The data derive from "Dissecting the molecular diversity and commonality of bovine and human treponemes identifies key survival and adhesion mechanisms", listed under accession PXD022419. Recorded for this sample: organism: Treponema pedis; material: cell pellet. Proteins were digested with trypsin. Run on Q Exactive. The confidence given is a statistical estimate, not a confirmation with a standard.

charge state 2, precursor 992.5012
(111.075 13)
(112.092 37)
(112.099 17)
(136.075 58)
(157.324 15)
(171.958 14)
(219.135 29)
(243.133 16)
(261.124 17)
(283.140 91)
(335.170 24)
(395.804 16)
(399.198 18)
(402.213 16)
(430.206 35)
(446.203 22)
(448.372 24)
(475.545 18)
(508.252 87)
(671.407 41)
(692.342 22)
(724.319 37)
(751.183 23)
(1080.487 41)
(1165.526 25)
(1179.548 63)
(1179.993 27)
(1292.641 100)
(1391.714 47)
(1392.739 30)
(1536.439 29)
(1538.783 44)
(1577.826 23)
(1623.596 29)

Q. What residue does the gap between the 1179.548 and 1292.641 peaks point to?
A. gap=113.093; residue=leucine or isoleucine (L/I); residue mass=113.084

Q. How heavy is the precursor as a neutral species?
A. 1982.988 Da, from (m/z − 1.00728) × 2.

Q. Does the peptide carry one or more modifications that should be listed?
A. Nope.

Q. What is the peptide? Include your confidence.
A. YPGQFVIVQIDTDFGER
Est. probability: 99%

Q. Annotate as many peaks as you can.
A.
m/z 136.075: immonium Y
m/z 261.124: b2
m/z 283.140: internal PGQ
m/z 430.206: internal PGQF
m/z 446.203: b4
m/z 508.252: y4
m/z 692.342: b6
m/z 724.319: y6
m/z 1080.487: y9
m/z 1179.548: y10
m/z 1292.641: y11
m/z 1391.714: y12
m/z 1538.783: y13

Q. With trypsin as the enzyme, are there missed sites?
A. None present.

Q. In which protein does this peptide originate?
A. Ferredoxin-NADP(+) reductase subunit alpha (TPE_1107, S5ZZD5, Treponema pedis), residues 29 to 45.

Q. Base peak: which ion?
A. The ion at m/z 1292.641 is y11, corresponding to the last 11 residues (IVQIDTDFGER), charge 1+.

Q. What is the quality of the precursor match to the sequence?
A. Calculated m/z: 992.4942; error: +7.1 ppm.